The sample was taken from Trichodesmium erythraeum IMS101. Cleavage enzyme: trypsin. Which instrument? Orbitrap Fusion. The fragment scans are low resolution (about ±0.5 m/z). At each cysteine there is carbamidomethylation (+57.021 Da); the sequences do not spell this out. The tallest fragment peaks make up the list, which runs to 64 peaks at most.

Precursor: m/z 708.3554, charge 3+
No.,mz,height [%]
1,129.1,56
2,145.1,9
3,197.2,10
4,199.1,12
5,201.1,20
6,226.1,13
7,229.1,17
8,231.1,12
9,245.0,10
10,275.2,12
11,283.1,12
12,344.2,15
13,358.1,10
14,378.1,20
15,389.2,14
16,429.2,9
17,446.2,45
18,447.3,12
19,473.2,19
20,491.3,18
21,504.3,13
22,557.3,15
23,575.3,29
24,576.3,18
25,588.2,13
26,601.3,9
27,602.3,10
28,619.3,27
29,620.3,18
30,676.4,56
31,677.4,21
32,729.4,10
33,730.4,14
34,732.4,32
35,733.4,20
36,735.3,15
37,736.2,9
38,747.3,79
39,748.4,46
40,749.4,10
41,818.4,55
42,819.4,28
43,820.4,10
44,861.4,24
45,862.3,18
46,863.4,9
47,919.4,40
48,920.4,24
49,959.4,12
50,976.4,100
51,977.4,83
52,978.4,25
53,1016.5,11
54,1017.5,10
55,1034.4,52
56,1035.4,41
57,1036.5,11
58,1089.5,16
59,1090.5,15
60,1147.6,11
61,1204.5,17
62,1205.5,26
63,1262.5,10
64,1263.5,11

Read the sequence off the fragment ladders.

The precursor appears at m/z 708.3554 with charge 3+; its neutral mass is 2122.044 Da.

y ladder from the C-terminus, baseline water + proton = 19.018:
y2 275.2: +256.2 = a gap consistent with K/Q + K/Q
y4 446.2: +171.0 = possibly G + N
y5 575.3: +129.1 = E
y6 676.4: +101.1 = T
y7 747.3: +70.9 = A
y8 818.4: +71.1 = A
y9 919.4: +101.0 = T
y10 1034.4: +115.0 = D
y11 1147.6: +113.2 = L/I
y12 1262.5: +114.9 = D
From the end of the y ladder to the whole peptide (MH+): 860.6 = a stretch of undetermined residues

Take a proton (1.007) as the start and read the b series from the N-terminus:
b? 504.3: +503.3 = a stretch of undetermined residues
b? 619.3: +115.0 = D
b? 732.4: +113.1 = L/I
b? 861.4: +129.0 = E
b? 976.4: +115.0 = D
b? 1089.5: +113.1 = L/I
b? 1204.5: +115.0 = D

Together the steps give (503.3 Da)DLEDLDTAATE(171.0 Da)(256.2 Da), with each open stretch written as its mass. Mass does not tell L from I, so L stands for either.

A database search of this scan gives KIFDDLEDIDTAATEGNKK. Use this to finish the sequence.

Gap 503.3 -> KIFD (503.274)
Gap 171.0 -> GN (171.064)
Gap 256.2 -> KK (256.190)
Whole peptide: calculated 2122.043 Da, measured 2122.044.

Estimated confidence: secure
Ion assignments: 129.1 (y1-H2O) | 275.2 (y2) | 389.2 (y3 or b3) | 429.2 (y4-NH3) | 446.2 (y4) | 447.3 (y4 isotope) | 504.3 (b4) | 557.3 (y5-H2O) | 575.3 (y5) | 601.3 (b5-H2O) | 602.3 (b5-NH3) | 619.3 (b5) | 676.4 (y6) | 677.4 (y6 isotope) | 729.4 (y7-H2O) | 730.4 (y7-NH3) | 732.4 (b6) | 733.4 (b6 isotope) | 747.3 (y7) | 748.4 (y7 isotope) | 818.4 (y8) | 819.4 (y8 isotope) | 861.4 (b7) | 919.4 (y9) | 920.4 (y9 isotope) | 959.4 (b8-NH3) | 976.4 (b8) | 1016.5 (y10-H2O) | 1034.4 (y10) | 1035.4 (y10 isotope) | 1089.5 (b9) | 1147.6 (y11) | 1204.5 (b10) | 1262.5 (y12)